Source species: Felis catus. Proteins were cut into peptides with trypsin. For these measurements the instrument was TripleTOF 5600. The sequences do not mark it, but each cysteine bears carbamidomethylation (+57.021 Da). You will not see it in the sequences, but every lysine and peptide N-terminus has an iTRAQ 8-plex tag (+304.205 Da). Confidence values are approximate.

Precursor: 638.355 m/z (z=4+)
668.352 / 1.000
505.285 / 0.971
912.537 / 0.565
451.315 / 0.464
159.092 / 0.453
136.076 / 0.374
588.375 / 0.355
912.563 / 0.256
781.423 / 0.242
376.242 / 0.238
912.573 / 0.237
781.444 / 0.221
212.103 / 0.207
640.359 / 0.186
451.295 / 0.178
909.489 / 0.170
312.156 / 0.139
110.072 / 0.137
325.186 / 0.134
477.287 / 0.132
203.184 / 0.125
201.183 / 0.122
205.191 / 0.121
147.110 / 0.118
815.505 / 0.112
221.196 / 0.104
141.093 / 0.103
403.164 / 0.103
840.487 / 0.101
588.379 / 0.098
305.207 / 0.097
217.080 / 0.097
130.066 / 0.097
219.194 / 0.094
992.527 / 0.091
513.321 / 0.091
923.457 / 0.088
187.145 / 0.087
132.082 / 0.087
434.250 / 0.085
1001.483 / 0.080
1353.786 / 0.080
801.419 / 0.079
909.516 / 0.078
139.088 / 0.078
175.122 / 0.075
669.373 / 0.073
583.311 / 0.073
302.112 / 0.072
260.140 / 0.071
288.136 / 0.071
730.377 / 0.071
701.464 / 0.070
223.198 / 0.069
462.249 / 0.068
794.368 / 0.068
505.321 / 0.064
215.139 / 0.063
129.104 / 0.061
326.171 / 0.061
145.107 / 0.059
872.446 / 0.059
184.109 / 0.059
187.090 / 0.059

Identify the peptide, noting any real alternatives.
AEYLQTWDTLLPNIHK, probability 0.99

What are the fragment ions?
  110.07 immonium H
  136.08 immonium Y
  159.09 immonium W
  187.15 TL-CO internal
  212.10 PN internal
  215.14 TL internal
  217.08 DT internal
  302.11 WD internal
  325.19 LPN internal
  376.24 b1
  451.32 y1
  477.29 a2
  505.29 b2
  513.32 y6^2
  588.38 y2
  640.36 a3
  668.35 b3
  669.37 y9-NH3^2
  701.46 y3
  781.44 b4
  815.51 y4
  909.49 b5
  912.56 y5
  992.53 b6-H2O

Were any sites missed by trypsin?
None were missed.